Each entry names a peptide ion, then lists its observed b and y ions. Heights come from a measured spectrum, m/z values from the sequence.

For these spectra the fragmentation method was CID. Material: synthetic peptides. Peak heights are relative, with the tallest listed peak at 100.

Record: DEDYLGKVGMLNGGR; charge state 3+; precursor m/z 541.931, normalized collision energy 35
175.119	1	y(1)
202.106	1	y(4)++
232.140	1	y(2)
245.077	15	b(2)
258.648	2	y(5)++
289.162	6	y(3)
324.168	3	y(6)++
352.679	2	y(7)++
360.104	16	b(3)
402.213	4	y(8)++
403.205	18	y(4)
411.187	4	b(7)++
460.722	3	b(8)++
466.261	7	y(9)++
489.232	5	b(9)++
494.771	36	y(10)++
516.289	13	y(5)
523.167	35	b(4)
551.313	67	y(11)++
554.753	6	b(10)++
611.295	24	b(11)++
632.845	15	y(12)++
636.251	28	b(5)
647.329	4	y(6)
668.316	4	b(12)++
690.359	100	y(13)++
693.273	4	b(6)
696.827	1	b(13)++
704.351	7	y(7)
725.338	2	b(14)++
754.880	1	y(14)++
803.419	2	y(8)
821.368	8	b(7)
920.436	4	b(8)
931.514	1	y(9)
977.457	4	b(9)
1108.498	4	b(10)
1221.582	1	b(11)

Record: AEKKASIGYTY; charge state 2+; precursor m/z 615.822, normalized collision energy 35
182.081	7	y(1)
201.087	11	b(2)
264.661	1	b(5)++
283.129	69	y(2)
308.177	1	b(6)++
329.182	5	b(3)
364.719	1	b(7)++
393.229	5	b(8)++
446.192	7	y(3)
451.735	3	y(8)++
457.277	18	b(4)
474.761	17	b(9)++
525.285	73	b(10)++
528.314	32	b(5)
580.303	7	y(10)++
615.346	1	b(6)
616.298	1	y(5)
703.330	12	y(6)
728.430	59	b(7)
774.367	7	y(7)
785.452	20	b(8)
902.462	32	y(8)
948.515	100	b(9)
1030.557	19	y(9)
1049.563	9	b(10)
1159.599	1	y(10)

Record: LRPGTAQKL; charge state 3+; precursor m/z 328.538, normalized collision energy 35
130.602	1	y(2)++
132.102	5	y(1)
135.600	1	b(2)++
194.631	4	y(3)++
212.637	2	b(4)++
230.150	32	y(4)++
260.197	6	y(2)
263.161	69	b(5)++
270.192	38	b(2)
280.674	12	y(5)++
298.679	67	b(6)++
309.184	2	y(6)++
357.711	100	y(7)++
362.709	5	b(7)++
367.245	1	b(3)
388.255	62	y(3)
424.267	14	b(4)
426.756	21	b(8)++
435.761	17	y(8)++
459.293	56	y(4)
525.314	19	b(5)
560.340	2	y(5)
596.352	3	b(6)
617.362	1	y(6)
714.414	1	y(7)
724.410	1	b(7)

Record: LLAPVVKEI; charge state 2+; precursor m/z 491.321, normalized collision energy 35
227.175	54	b(2)
261.145	1	y(2)
294.192	1	y(5)++
298.213	39	b(3)
342.718	18	y(6)++
361.252	1	b(7)++
378.237	43	y(7)++
389.239	8	y(3)
395.265	1	b(4)
425.773	8	b(8)++
434.779	1	y(8)++
494.334	1	b(5)
587.376	3	y(5)
593.402	7	b(6)
684.429	100	y(6)
721.497	4	b(7)
755.466	65	y(7)
850.540	9	b(8)
868.550	2	y(8)

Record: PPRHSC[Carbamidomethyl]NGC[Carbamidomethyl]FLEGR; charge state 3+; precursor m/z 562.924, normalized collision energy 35
175.119	2	y(1)
176.111	1	b(3)++
181.095	1	y(3)++
195.113	1	b(2)
232.140	17	y(2)
244.640	1	b(4)++
288.156	2	b(5)++
311.171	2	y(5)++
351.214	2	b(3)
361.183	11	y(3)
368.171	5	b(6)++
391.187	2	y(6)++
419.697	1	y(7)++
425.193	10	b(7)++
453.704	5	b(8)++
474.267	13	y(4)
476.719	4	y(8)++
488.273	10	b(4)
533.719	19	b(9)++
556.734	100	y(9)++
575.305	2	b(5)
600.250	2	y(10)++
607.253	9	b(10)++
621.336	23	y(5)
663.795	5	b(11)++
668.780	2	y(11)++
728.316	36	b(12)++
735.336	2	b(6)
746.830	4	y(12)++
756.827	2	b(13)++
781.366	7	y(6)
795.357	54	y(13)++
838.388	11	y(7)
849.378	2	b(7)
906.400	2	b(8)
952.431	5	y(8)
1066.431	1	b(9)
1112.461	1	y(9)
1199.493	1	y(10)
1213.499	1	b(10)

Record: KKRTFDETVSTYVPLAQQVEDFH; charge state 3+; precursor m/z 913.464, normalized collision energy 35
257.197	1	b(2)
274.111	1	y(4)++
303.145	2	y(2)
331.211	1	b(5)++
388.724	1	b(6)++
413.298	1	b(3)
418.172	1	y(3)
453.246	1	b(7)++
487.222	1	y(8)++
503.769	1	b(8)++
514.346	1	b(4)
547.215	1	y(4)
553.304	4	b(9)++
592.291	12	y(10)++
641.825	2	y(11)++
646.283	2	y(5)
647.344	6	b(11)++
661.414	1	b(5)
723.357	1	y(12)++
728.875	26	b(12)++
774.342	2	y(6)
776.441	4	b(6)
778.409	100	b(13)++
817.396	1	y(14)++
826.936	4	b(14)++
866.931	1	y(15)++
883.478	10	b(15)++
902.400	2	y(7)
905.484	1	b(7)
917.455	1	y(16)++
973.437	6	y(8)
981.976	1	y(17)++
983.026	6	b(17)++
1006.532	1	b(8)
1039.489	1	y(18)++
1047.055	5	b(18)++
1086.521	3	y(9)
1096.589	7	b(19)++
1105.600	3	b(9)
1113.023	1	y(19)++
1161.110	8	b(20)++
1163.547	1	y(20)++
1183.574	74	y(10)
1192.632	1	b(10)
1218.624	13	b(21)++
1241.598	1	y(21)++
1282.643	10	y(11)
1292.158	4	b(22)++
1293.680	1	b(11)
1305.645	1	y(22)++
1445.706	2	y(12)
1456.743	2	b(12)
1546.754	1	y(13)
1555.812	7	b(13)
1633.786	1	y(14)
1652.864	1	b(14)
1732.854	1	y(15)
1765.948	1	b(15)
1836.985	1	b(16)
1962.944	1	y(17)
1965.044	1	b(17)

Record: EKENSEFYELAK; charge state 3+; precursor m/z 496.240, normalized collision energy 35
147.113	1	y(1)
166.121	1	y(3)++
218.150	5	y(2)
230.642	1	y(4)++
251.119	1	b(4)++
258.145	1	b(2)
294.635	1	b(5)++
312.174	13	y(5)++
331.234	6	y(3)
359.156	11	b(6)++
385.708	62	y(6)++
432.690	4	b(7)++
450.229	4	y(7)++
460.277	14	y(4)
493.745	1	y(8)++
501.230	1	b(4)
514.222	1	b(8)++
550.767	1	y(9)++
578.743	1	b(9)++
588.262	2	b(5)
615.288	2	y(10)++
623.340	58	y(5)
635.285	1	b(10)++
670.804	2	b(11)++
717.305	6	b(6)
770.408	100	y(6)
864.373	1	b(7)
899.451	3	y(7)
986.483	1	y(8)
1027.437	1	b(8)
1156.479	1	b(9)

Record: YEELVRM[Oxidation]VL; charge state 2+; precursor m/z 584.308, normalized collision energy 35
231.170	4	y(2)
293.113	24	b(2)
317.191	1	y(5)++
373.733	1	y(6)++
378.206	4	y(3)
395.708	1	b(6)++
422.156	13	b(3)
438.255	1	y(7)++
469.226	58	b(7)++
518.760	100	b(8)++
534.307	36	y(4)
535.240	19	b(4)
633.375	23	y(5)
634.308	18	b(5)
746.459	16	y(6)
790.409	8	b(6)
875.502	33	y(7)
937.445	20	b(7)
1004.544	1	y(8)
1036.513	6	b(8)

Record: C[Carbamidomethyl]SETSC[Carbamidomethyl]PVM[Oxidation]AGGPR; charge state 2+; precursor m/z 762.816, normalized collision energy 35
248.070	4	b(2)
272.172	2	y(2)
329.193	5	y(3)
352.181	1	y(7)++
377.113	8	b(3)
386.215	15	y(4)
457.252	20	y(5)
478.160	11	b(4)
480.723	2	y(9)++
524.239	1	y(10)++
565.192	7	b(5)
574.763	1	y(11)++
604.287	21	y(6)
639.284	1	y(12)++
682.800	1	y(13)++
703.356	5	y(7)
725.223	14	b(6)
800.408	100	y(8)
822.276	1	b(7)
921.344	7	b(8)
960.439	41	y(9)
1047.471	33	y(10)
1068.380	6	b(9)
1139.417	5	b(10)
1148.519	21	y(11)
1196.438	3	b(11)
1253.459	1	b(12)
1277.561	4	y(12)
1350.512	1	b(13)

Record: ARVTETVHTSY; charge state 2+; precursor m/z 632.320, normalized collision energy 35
182.081	1	y(1)
228.146	1	b(2)
269.113	2	y(2)
279.156	1	b(5)++
327.214	1	b(3)
354.172	1	y(6)++
370.161	5	y(3)
379.214	1	b(7)++
418.693	1	y(7)++
428.262	2	b(4)
447.743	64	b(8)++
469.217	1	y(8)++
498.267	100	b(9)++
507.220	20	y(4)
518.751	8	y(9)++
541.783	41	b(10)++
557.304	14	b(5)
596.801	1	y(10)++
606.288	3	y(5)
658.352	9	b(6)
707.336	6	y(6)
757.420	85	b(7)
836.378	1	y(7)
894.479	36	b(8)
937.426	1	y(8)
995.527	2	b(9)
1036.495	2	y(9)
1082.559	1	b(10)
1192.596	1	y(10)

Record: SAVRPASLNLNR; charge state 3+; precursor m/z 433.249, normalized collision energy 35
145.085	1	y(2)++
159.076	12	b(2)
175.119	1	y(1)
201.627	1	y(3)++
207.627	1	b(4)++
256.153	1	b(5)++
258.648	6	y(4)++
289.162	9	y(2)
291.672	1	b(6)++
315.190	6	y(5)++
335.188	5	b(7)++
358.706	1	y(6)++
391.730	27	b(8)++
394.225	1	y(7)++
402.246	12	y(3)
414.246	2	b(4)
442.751	1	y(8)++
448.751	7	b(9)++
505.293	8	b(10)++
511.299	1	b(5)
516.289	34	y(4)
520.802	9	y(9)++
562.315	15	b(11)++
570.336	100	y(10)++
582.336	2	b(6)
605.854	2	y(11)++
629.373	2	y(5)
669.368	9	b(7)
716.405	1	y(6)
782.452	4	b(8)
787.442	1	y(7)
884.495	1	y(8)
896.495	1	b(9)

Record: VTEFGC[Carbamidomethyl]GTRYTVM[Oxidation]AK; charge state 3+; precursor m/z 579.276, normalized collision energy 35
183.096	2	y(3)++
201.123	5	b(2)
218.150	1	y(2)
283.154	1	y(5)++
330.166	1	b(3)
365.185	1	y(3)
442.737	1	y(7)++
464.254	1	y(4)
477.234	2	b(4)
493.260	2	y(8)++
504.732	3	b(9)++
521.771	4	y(9)++
534.256	1	b(5)
565.301	2	y(5)
586.264	1	b(10)++
601.786	3	y(10)++
630.297	20	y(11)++
636.788	1	b(11)++
686.322	1	b(12)++
694.286	1	b(6)
703.831	34	y(12)++
728.365	2	y(6)
751.308	1	b(7)
759.839	4	b(13)++
768.353	100	y(13)++
795.358	1	b(14)++
818.877	25	y(14)++
852.356	1	b(8)
884.466	1	y(7)
985.514	1	y(8)
1008.457	1	b(9)
1042.535	1	y(9)
1171.520	1	b(10)
1202.566	1	y(10)
1272.568	1	b(11)